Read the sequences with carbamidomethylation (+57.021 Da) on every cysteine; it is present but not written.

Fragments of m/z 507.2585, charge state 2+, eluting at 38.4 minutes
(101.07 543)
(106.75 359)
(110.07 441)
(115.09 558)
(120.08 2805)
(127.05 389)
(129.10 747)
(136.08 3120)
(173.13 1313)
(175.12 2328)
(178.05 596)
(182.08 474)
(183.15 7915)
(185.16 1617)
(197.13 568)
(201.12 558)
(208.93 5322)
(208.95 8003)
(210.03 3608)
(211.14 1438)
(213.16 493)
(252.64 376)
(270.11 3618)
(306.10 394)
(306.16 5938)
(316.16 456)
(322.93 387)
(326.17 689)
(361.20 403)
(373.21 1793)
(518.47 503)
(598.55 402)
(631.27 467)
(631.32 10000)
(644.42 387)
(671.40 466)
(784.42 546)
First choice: GDPIPLDMR
ID confidence: fairly confident, 90%
Molecular formula: C43H72N12O14S; Calculated monoisotopic mass: 1012.5012 Da; Error: +1.3 ppm; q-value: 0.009; Measured neutral mass: 1012.502 Da; Residues the ladder does not order: G1-P3, P5-D7
Identified fragments:
y1 175.12
b3 270.11
y2 306.16
y5^2 316.16
internal DPI 326.17
y5 631.32

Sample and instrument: Sample organism: Macrostomum lignano. Conditions of this sample: strain: DV1; material: tail tissue; extract: deglycosylated. The sample was digested using trypsin. Fragmentation by HCD; spectra measured on Q Exactive.